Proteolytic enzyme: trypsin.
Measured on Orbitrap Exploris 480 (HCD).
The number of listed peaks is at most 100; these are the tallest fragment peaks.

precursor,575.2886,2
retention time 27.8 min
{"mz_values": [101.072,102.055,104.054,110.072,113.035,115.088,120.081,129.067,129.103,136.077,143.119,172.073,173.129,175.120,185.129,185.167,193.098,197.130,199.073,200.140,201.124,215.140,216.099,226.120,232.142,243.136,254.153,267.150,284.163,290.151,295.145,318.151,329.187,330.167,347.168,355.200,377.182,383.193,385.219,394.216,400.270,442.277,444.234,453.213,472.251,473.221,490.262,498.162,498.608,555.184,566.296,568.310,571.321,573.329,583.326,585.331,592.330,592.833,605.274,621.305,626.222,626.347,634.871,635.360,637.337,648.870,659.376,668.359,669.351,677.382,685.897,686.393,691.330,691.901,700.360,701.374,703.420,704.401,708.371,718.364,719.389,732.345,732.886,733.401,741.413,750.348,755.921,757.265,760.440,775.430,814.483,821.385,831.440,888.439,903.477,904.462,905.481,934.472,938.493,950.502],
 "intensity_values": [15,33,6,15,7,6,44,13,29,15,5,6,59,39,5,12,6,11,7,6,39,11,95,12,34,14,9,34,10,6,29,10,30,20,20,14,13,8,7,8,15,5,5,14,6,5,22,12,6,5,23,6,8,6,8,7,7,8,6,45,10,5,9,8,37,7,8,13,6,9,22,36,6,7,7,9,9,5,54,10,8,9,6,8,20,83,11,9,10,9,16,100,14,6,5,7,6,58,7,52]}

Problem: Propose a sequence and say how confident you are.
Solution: TNLAEMLSDR - 99%

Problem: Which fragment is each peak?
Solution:
| m/z | ion |
|---|---|
| 102.055 | immonium E |
| 104.054 | immonium M |
| 175.120 | y1+ |
| 199.073 | b2-NH3+ |
| 216.099 | b2+ |
| 290.151 | y2+ |
| 329.187 | b3+ |
| 377.182 | y3+ |
| 383.193 | b4-NH3+ |
| 472.251 | y4-H2O+ |
| 490.262 | y4+ |
| 621.305 | y5+ |
| 732.345 | y6-H2O+ |
| 750.348 | y6+ |
| 821.385 | y7+ |
| 934.472 | y8+ |
Apparently also in the isolation window: SLELAAIYDR, 2+, precursor 575.81. Ions: b2+ 201.124, b3+ 330.167, y3+ 453.213, y4+ 566.296, b6+ 585.331, y5+ 637.337, y6+ 708.371, y8+ 950.502